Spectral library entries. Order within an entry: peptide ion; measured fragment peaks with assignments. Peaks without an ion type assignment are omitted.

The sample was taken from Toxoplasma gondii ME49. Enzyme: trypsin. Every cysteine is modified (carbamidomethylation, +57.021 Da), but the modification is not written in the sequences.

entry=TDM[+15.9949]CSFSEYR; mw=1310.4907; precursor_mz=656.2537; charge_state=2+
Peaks
[175.119,50] "y1";[338.182,48] "y2";[364.117,24] "b3";[548.219,41] "y8^2";[701.324,91] "y5"
[788.358,100] "y6";[948.389,86] "y7";[1031.425,21] "y8-CH4SO";[1095.432,42] "y8"
Posterior probability: 99%